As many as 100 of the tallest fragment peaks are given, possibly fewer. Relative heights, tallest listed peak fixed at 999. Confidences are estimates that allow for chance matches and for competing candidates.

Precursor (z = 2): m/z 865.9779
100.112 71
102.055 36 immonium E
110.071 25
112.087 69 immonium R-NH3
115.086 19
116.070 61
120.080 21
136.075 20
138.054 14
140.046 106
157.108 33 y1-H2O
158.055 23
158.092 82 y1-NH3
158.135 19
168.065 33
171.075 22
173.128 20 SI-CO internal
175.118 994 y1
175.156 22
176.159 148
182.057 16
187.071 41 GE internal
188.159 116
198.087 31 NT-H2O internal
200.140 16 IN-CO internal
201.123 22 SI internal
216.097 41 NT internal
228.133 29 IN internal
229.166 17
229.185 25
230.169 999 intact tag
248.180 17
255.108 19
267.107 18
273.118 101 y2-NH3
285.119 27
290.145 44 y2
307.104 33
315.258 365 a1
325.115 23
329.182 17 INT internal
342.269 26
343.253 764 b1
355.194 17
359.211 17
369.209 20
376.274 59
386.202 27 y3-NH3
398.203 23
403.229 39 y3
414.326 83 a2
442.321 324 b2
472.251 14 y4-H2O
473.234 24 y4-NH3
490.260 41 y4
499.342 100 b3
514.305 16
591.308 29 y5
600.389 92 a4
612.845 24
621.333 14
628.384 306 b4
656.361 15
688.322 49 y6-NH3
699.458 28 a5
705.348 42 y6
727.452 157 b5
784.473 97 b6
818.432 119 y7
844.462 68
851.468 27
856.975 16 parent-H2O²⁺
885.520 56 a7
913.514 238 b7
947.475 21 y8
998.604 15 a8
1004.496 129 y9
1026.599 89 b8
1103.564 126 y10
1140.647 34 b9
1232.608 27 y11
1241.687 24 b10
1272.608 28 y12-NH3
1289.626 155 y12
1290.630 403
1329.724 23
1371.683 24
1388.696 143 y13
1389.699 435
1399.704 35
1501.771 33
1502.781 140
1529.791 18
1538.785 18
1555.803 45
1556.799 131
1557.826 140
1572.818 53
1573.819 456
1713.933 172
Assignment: (tmt)-LVGEVGEINTSIDR - near certain
PTMs: a TMT 6/10/11-plex tag on the N-terminus | Formula: C71[13C]4H128N19[15N]O26 | Error: -0.0 ppm | Matched intensity: 65% | Bond coverage: 13 of 13 | From protein: Tektin (NEMVEDRAFT_v1g229523, A7S6M2) | Location: 317-330 | Residues the ladder does not order: none

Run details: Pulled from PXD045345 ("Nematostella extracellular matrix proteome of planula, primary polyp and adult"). Species of origin: Nematostella vectensis. The study defines the extracellular matrix proteome (matrisome) of the sea anemone Nematostella vectensis and how it changes across life stages. Decellularized mesoglea from planula larvae (3 dpf), primary polyps (10 dpf) and adults was analysed in biological triplicates by TMT9plex quantitative proteomics with high pH fractionation. Experimental condition: material: decellularized mesoglea (extracellular matrix). The protease used was trypsin. MS used: Q Exactive.